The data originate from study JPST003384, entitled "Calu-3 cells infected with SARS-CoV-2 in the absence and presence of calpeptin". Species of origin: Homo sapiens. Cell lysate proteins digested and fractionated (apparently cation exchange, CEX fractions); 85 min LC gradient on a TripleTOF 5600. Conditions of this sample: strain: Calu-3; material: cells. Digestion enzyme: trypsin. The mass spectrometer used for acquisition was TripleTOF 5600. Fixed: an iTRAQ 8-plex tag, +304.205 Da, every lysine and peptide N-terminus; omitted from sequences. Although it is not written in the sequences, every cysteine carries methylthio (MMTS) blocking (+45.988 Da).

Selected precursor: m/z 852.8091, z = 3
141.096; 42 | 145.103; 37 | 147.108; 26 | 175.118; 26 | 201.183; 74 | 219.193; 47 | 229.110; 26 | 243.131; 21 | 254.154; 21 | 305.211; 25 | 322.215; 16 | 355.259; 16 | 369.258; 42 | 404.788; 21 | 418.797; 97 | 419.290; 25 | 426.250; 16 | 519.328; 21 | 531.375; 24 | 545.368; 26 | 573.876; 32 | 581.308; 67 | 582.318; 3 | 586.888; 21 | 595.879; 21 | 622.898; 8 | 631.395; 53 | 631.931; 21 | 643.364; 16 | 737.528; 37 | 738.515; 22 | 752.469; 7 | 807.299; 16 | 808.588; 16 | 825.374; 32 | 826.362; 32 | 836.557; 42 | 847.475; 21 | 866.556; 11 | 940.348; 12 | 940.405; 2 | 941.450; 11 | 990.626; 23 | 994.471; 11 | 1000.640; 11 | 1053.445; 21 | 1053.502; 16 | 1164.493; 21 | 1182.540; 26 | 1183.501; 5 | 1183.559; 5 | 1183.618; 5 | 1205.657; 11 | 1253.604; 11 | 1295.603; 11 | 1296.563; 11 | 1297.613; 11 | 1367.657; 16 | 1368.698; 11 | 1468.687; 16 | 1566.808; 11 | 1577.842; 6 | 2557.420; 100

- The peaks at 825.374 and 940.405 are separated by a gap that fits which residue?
  The spacing comes out at 115.031. That corresponds to aspartate (D), residue mass 115.027.

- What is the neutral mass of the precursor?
  The expression (m/z − 1.00728) × 3 evaluates to 2555.405 Da.

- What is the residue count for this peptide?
  The peptide is 18 residues long.

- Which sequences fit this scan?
    KVPGVTAIELDEDTGTFR - 0.99

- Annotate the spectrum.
  175.118 y1, 581.308 y5, 825.374 y7, 940.405 y8, 1053.502 y9, 1182.540 y10, 1295.603 y11, 369.258 b1 2+, 418.797 b2 2+, 545.368 b5 2+, 595.879 b6 2+, 752.469 b9 2+, 586.888 b6-H2O 2+, 622.898 b7-NH3 2+, 808.588 a2

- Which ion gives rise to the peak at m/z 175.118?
  m/z 175.118 corresponds to y1, i.e. the last residue (R), charge 1+.

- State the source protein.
  RNA-binding protein FXR1 (FXR1, P51114), residues 246 to 263.

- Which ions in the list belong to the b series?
  b1, b2, b5, b6 and b9.